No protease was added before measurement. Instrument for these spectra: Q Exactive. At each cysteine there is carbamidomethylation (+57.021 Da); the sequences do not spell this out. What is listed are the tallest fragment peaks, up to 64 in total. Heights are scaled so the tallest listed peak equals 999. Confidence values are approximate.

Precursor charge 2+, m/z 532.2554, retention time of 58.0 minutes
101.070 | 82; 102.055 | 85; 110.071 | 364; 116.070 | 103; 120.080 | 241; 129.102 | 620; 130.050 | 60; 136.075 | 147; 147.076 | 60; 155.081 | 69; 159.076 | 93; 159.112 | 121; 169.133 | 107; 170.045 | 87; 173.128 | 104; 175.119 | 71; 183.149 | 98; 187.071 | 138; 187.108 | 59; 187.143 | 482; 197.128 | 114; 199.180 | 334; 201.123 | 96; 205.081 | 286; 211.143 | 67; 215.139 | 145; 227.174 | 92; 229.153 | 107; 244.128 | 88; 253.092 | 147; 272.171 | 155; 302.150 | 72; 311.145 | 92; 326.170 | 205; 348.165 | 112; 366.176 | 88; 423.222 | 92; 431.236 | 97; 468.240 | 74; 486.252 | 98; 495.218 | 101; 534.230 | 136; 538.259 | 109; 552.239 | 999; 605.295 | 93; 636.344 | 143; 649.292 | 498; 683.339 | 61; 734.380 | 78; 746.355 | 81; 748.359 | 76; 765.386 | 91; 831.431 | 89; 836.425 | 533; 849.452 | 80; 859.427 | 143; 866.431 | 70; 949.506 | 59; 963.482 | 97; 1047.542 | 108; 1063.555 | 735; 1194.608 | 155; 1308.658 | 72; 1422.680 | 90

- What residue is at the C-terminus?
  Residue: alanine (A).

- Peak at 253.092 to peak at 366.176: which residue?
  Spacing 113.084 -> leucine or isoleucine (L/I), residue mass 113.084.

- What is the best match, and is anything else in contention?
  HDLEGPPLDA - 0.99

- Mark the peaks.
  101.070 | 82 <unassigned>; 102.055 | 85 <E immonium>; 110.071 | 364 <H immonium>; 116.070 | 103 <unassigned>; 120.080 | 241 <unassigned>; 129.102 | 620 <unassigned>; 130.050 | 60 <unassigned>; 136.075 | 147 <unassigned>; 147.076 | 60 <unassigned>; 155.081 | 69 <unassigned>; 159.076 | 93 <unassigned>; 159.112 | 121 <unassigned>; 169.133 | 107 <unassigned>; 170.045 | 87 <unassigned>; 173.128 | 104 <unassigned>; 175.119 | 71 <unassigned>; 183.149 | 98 <unassigned>; 187.071 | 138 <y2-18>; 187.108 | 59 <unassigned>; 187.143 | 482 <unassigned>; 197.128 | 114 <unassigned>; 199.180 | 334 <unassigned>; 201.123 | 96 <unassigned>; 205.081 | 286 <y2>; 211.143 | 67 <unassigned>; 215.139 | 145 <unassigned>; 227.174 | 92 <unassigned>; 229.153 | 107 <unassigned>; 244.128 | 88 <unassigned>; 253.092 | 147 <b2>; 272.171 | 155 <unassigned>; 302.150 | 72 <unassigned>; 311.145 | 92 <unassigned>; 326.170 | 205 <internal-PLD>; 348.165 | 112 <b3-18>; 366.176 | 88 <b3>; 423.222 | 92 <internal-PPLD>; 431.236 | 97 <unassigned>; 468.240 | 74 <unassigned>; 486.252 | 98 <unassigned>; 495.218 | 101 <b4>; 534.230 | 136 <b5-18>; 538.259 | 109 <unassigned>; 552.239 | 999 <b5>; 605.295 | 93 <unassigned>; 636.344 | 143 <unassigned>; 649.292 | 498 <b6>; 683.339 | 61 <unassigned>; 734.380 | 78 <unassigned>; 746.355 | 81 <unassigned>; 748.359 | 76 <unassigned>; 765.386 | 91 <unassigned>; 831.431 | 89 <a8>; 836.425 | 533 <unassigned>; 849.452 | 80 <unassigned>; 859.427 | 143 <b8>; 866.431 | 70 <unassigned>; 949.506 | 59 <unassigned>; 963.482 | 97 <unassigned>; 1047.542 | 108 <unassigned>; 1063.555 | 735 <unassigned>; 1194.608 | 155 <unassigned>; 1308.658 | 72 <unassigned>; 1422.680 | 90 <unassigned>

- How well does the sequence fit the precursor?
  Since the calculated m/z is 532.2564, the error works out to -1.8 ppm.

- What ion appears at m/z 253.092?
  The ion b2 accounts for m/z 253.092: the first 2 residues (HD), charge 1+.